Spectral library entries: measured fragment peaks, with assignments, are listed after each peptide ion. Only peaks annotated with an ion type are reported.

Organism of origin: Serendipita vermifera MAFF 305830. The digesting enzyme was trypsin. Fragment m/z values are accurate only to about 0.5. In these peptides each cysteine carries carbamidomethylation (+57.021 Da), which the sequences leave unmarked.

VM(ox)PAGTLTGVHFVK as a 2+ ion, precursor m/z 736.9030
247.18 4 <b2>
393.26 2 <y3>
415.38 3 <b4>
530.44 10 <y4>
605.06 25 <y12-H2O²⁺>
613.84 100 <y12²⁺>
686.52 15 <y6 or b7>
728.09 10 <precursor-H2O²⁺>
787.49 9 <y7 or b8>
900.48 5 <y8>
901.62 3 <y8 iso1>
943.53 2 <b10>
944.69 2 <b10 iso1>
1058.54 10 <y10>
1059.62 5 <y10 iso1>
1080.62 10 <b11>
1081.64 3 <b11 iso1>
1208.59 8 <y12-H2O>
1209.51 2 <y12-H2O iso1>
1226.69 66 <y12>
Confidence: 0.99

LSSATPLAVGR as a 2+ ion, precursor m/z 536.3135
201.40 3 <b2>
232.45 5 <y2>
341.28 3 <b4-H2O>
402.46 2 <y4>
427.50 87 <y9-H2O²⁺>
442.24 9 <b5-H2O>
460.40 14 <b5>
527.43 100 <precursor-H2O²⁺>
612.51 54 <y6>
613.42 6 <y6 iso1>
713.54 19 <y7>
784.67 2 <y8>
822.67 3 <b9-H2O>
840.51 5 <b9>
871.63 12 <y9>
Confidence: 0.99

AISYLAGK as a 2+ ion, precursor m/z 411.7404
157.19 11 <a2>
184.96 15 <b2>
388.48 3 <y4>
402.75 67 <precursor-H2O²⁺>
619.47 2 <b6>
638.43 100 <y6>
Confidence: 0.99

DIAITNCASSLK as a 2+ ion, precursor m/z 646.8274
201.13 7 <a2>
229.19 15 <b2>
300.27 19 <b3>
385.34 6 <a4>
413.27 19 <b4>
434.39 7 <y4>
486.35 4 <a5>
505.55 4 <y5>
532.77 16 <y10²⁺>
628.55 19 <b6>
637.50 31 <precursor-H2O²⁺>
665.41 7 <y6>
770.32 8 <b7-H2O>
859.50 11 <b8>
880.62 100 <y8>
946.48 5 <b9>
993.60 12 <y9>
1064.46 20 <y10>
1146.52 8 <b11>
Confidence: 0.99

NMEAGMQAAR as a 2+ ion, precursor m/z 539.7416
229.07 11 <b2-NH3 or y2-NH3>
246.28 32 <y2>
317.26 13 <y3>
375.18 24 <b3>
445.20 11 <y4>
446.14 21 <b4>
482.94 40 <y9²⁺>
485.31 8 <b5-H2O>
486.11 9 <b5-NH3>
503.10 8 <b5>
530.57 74 <precursor-H2O²⁺>
633.42 28 <y6>
634.11 7 <b6>
704.28 67 <y7>
705.39 19 <y7 iso1>
745.37 7 <b7-NH3>
833.35 100 <y8 or b8>
887.46 14 <b9-NH3>
Confidence: 0.99

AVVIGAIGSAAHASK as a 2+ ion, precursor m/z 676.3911
270.30 14 <b3>
442.20 15 <y4>
483.46 9 <a6>
485.24 10 <y11²⁺>
511.36 32 <b6>
513.44 12 <y5>
541.91 22 <y12²⁺>
591.65 43 <y13²⁺>
624.23 48 <b7>
667.35 69 <precursor-H2O²⁺>
728.44 100 <y8>
729.43 29 <y8 iso1>
841.48 38 <y9>
969.62 84 <y11>
970.63 39 <y11 iso1>
1047.70 17 <b12>
Confidence: 0.99